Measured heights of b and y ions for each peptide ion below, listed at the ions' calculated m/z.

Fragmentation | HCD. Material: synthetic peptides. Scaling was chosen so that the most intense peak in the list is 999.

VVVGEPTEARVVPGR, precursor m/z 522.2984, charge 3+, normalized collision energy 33
'175.119' '30' <y1>
'199.144' '210' <b2>
'329.193' '30' <y3>
'377.738' '50' <y7++>
'541.309' '320' <y10++>
'605.831' '40' <y11++>
'634.341' '539' <y12++>
'683.875' '999' <y13++>
'733.410' '80' <y14++>

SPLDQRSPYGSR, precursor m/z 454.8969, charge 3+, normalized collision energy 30
'175.119' '60' <y1>
'185.092' '130' <b2>
'290.148' '30' <y5++>
'319.172' '50' <y3>
'349.185' '30' <b6++>
'411.714' '30' <y7++>
'413.203' '30' <b4>
'475.744' '999' <y8++>
'482.236' '30' <y4>
'533.257' '729' <y9++>
'541.262' '40' <b5>
'579.289' '100' <y5>
'589.799' '929' <y10++>
'594.786' '30' <b11++>
'638.326' '190' <y11++>
'666.321' '60' <y6>

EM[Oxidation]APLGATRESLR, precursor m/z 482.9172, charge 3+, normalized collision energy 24
'175.119' '10' <y1>
'277.085' '40' <b2>
'348.122' '20' <b3>
'381.217' '30' <y6++>
'416.735' '20' <y7++>
'445.246' '220' <y8++>
'501.788' '100' <y9++>
'550.315' '999' <y10++>
'585.833' '779' <y11++>
'659.351' '20' <y12++>